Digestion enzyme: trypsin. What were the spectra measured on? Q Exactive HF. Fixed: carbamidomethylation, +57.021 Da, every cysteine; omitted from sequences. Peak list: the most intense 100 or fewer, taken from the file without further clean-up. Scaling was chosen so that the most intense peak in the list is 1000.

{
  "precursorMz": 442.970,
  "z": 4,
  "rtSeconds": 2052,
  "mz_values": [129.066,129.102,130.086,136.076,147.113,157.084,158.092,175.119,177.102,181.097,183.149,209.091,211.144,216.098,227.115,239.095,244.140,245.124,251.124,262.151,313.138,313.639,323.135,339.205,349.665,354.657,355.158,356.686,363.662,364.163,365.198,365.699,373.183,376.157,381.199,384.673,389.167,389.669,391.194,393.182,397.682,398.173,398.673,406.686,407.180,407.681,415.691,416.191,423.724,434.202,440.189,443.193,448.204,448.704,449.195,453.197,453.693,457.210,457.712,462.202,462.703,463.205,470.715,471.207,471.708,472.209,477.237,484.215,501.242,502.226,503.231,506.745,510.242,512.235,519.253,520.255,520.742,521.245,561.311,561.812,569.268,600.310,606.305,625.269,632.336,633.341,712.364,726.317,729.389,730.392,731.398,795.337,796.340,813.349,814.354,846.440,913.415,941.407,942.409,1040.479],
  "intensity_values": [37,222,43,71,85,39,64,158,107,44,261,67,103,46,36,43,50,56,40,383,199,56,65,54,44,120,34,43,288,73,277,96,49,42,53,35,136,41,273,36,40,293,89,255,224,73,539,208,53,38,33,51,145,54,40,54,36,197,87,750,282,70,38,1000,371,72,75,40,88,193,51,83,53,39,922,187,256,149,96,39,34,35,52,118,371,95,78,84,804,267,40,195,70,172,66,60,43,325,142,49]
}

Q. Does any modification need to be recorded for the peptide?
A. Yes. On the peptide: deamidation on N5.

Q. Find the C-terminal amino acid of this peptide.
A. R, that is, arginine.

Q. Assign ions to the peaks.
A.
175.119: y1 +R
262.151: y2 +S
391.194: y3 +E
519.253: y4 +Q
632.336: y5 +L
729.389: y6 +P
365.198: y6 2+
244.140: b2 +SR
381.199: b3 +H
510.242: b4 +E
625.269: b5 +N[+0.9840]
313.138: b5 2+
209.091: b5 3+
726.317: b6 +T
363.662: b6 2+
813.349: b7 +S
407.180: b7 2+
941.407: b8 +Q
471.207: b8 2+
1040.479: b9 +V
520.742: b9 2+
569.268: b10 2+ +P
158.092: y1-NH3
245.124: y2-NH3
373.183: y3-H2O
501.242: y4-H2O
502.226: y4-NH3
251.124: y4-H2O 2+
712.364: y6-NH3
356.686: y6-NH3 2+
227.115: b2-NH3
354.657: b6-H2O 2+
795.337: b7-H2O
398.173: b7-H2O 2+
462.202: b8-H2O 2+
913.415: a8
183.149: internal PL-CO
211.144: internal PL
216.098: internal SQ
339.205: internal PLQ
313.639: b5 2+ 13C
355.158: b6-H2O 2+ 13C
364.163: b6 2+ 13C
365.699: y6 2+ 13C
398.673: b7-H2O 2+ 13C
407.681: b7 2+ 13C
462.703: b8-H2O 2+ 13C
463.205: b8-H2O 2+ 13C2
471.708: b8 2+ 13C
472.209: b8 2+ 13C2
503.231: y4-NH3 13C
520.255: y4 13C
521.245: b9 2+ 13C
633.341: y5 13C
730.392: y6 13C
731.398: y6 13C2
796.340: b7-H2O 13C
814.354: b7 13C
942.409: b8 13C

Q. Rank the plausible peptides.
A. SRHEN[+0.9840]TSQVPLQESR
Match confidence: very strong, 99%
Also possible: n/a

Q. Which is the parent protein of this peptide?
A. Filaggrin (FLG, P20930), residues 274 to 288.

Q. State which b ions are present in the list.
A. b2, b3, b4, b5, b6, b7, b8, b9 and b10.

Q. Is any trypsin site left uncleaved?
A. 1, after R2.